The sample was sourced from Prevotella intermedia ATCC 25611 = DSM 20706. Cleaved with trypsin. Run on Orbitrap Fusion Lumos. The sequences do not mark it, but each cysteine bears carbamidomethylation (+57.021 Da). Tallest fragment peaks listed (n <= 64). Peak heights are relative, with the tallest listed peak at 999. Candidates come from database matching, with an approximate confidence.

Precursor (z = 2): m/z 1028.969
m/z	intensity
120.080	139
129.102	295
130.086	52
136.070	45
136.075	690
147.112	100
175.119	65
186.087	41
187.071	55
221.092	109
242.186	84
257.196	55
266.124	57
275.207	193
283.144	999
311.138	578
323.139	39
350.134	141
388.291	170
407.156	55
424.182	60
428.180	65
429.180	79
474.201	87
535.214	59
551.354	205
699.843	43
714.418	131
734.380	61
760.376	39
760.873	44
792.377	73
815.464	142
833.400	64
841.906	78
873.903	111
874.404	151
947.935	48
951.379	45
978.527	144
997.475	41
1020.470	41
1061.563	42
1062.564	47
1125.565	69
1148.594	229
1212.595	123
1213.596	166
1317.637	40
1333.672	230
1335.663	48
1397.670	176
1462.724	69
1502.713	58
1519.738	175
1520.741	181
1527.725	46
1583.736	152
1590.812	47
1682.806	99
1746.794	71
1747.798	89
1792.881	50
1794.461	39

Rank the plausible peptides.
1. YFYGEGQSM(+15.99)YTYYLKK (almost certain, 99%)

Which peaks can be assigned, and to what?
y1 (147.112), y2 (275.207), y3 (388.291), y4 (551.354), y5 (714.418), y6 (815.464), y7 (978.527), y8 (1125.565), y9 (1212.595), y11 (1397.670), y13 (1583.736), y13^2 (792.377), y14 (1746.794), y14^2 (873.903), b2 (311.138), b3 (474.201), y1-18 (129.102), y1-17 (130.086), y2-18 (257.196), y8-64 (1061.563), y9-64 (1148.594), y11-64 (1333.672), y12-64 (1462.724), y13-64 (1519.738), y13-64^2 (760.376), y14-64 (1682.806), y14-64^2 (841.906), a2 (283.144), int. GQ (186.087), int. GE (187.071), int. YG (221.092), int. LK (242.186), int. YGE (350.134), int. YGEG (407.156), int. YTY (428.180), F immonium (120.080), Y immonium (136.075), y13-64^2 13C (760.873), y14^2 13C (874.404), y8-64 13C (1062.564), y9 13C (1213.596), y13-64 13C (1520.741), y14 13C (1747.798)

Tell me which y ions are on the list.
y1, y2, y3, y4, y5, y6, y7, y8, y9, y11, y13 and y14.

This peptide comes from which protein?
SusC/RagA family protein (CTM46_02920, A0A2D3LIW4), residues 848 to 863 (shared; other genes: 2).

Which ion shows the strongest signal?
The peak at m/z 283.144 is a2: the first 2 residues (YF), charge 1+, minus CO.

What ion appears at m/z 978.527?
The peak at m/z 978.527 comes from y7, that is, the last 7 residues (YTYYLKK), charge 1+.